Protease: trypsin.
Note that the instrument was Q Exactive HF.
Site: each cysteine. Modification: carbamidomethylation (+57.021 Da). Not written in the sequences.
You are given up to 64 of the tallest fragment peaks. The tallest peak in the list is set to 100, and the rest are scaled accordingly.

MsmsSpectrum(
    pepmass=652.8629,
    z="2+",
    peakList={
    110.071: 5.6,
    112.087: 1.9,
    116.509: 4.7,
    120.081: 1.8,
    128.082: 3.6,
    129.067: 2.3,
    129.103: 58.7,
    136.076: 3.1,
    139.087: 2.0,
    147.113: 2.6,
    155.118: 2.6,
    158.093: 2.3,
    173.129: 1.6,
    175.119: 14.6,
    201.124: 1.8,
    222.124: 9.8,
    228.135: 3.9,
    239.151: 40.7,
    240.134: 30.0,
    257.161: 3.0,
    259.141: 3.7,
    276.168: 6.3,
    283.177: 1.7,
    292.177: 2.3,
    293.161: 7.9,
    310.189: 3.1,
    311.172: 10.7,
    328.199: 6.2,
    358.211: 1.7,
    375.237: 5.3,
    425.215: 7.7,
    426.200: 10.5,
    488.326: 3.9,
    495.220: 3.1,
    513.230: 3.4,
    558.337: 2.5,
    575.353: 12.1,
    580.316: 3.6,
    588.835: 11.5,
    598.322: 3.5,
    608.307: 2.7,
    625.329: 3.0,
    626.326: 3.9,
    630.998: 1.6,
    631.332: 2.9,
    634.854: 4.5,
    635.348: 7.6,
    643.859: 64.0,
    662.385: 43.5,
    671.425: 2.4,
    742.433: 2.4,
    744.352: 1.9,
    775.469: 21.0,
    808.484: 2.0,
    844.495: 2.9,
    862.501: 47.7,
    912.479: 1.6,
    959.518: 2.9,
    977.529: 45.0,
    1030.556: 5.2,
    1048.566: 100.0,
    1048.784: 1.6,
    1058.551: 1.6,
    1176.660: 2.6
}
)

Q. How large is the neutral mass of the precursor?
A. The neutral mass is 1303.711 Da, from (m/z − 1.00728) × 2.

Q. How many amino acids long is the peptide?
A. A total of 12 residues.

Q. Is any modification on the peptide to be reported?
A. None to report.

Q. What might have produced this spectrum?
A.
  QKADSLSSLVTR: secure, 99%

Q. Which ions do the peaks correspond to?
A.
112.09	immonium R-NH3
158.09	y1-NH3
173.13	internal SL-CO
175.12	y1
201.12	internal SL
239.15	b2-H2O
240.13	b2-NH3
257.16	b2
259.14	y2-NH3
276.17	y2
310.19	b3-H2O
311.17	b3-NH3
328.20	b3
358.21	y3-NH3
375.24	y3
425.22	b4-H2O
426.20	b4-NH3
513.23	b5-NH3
575.35	y5
580.32	y11-NH3++
588.84	y11++
625.33	b6-H2O
643.86	p-H2O++
662.39	y6
775.47	y7
844.50	y8-H2O
862.50	y8
912.48	b9-H2O
959.52	y9-H2O
977.53	y9
1030.56	y10-H2O
1048.57	y10
1176.66	y11

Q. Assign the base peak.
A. The ion y10 accounts for m/z 1048.566: the last 10 residues (ADSLSSLVTR), charge 1+.

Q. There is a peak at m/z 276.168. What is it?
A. The m/z 276.168 peak is y2, meaning the last 2 residues (TR), charge 1+.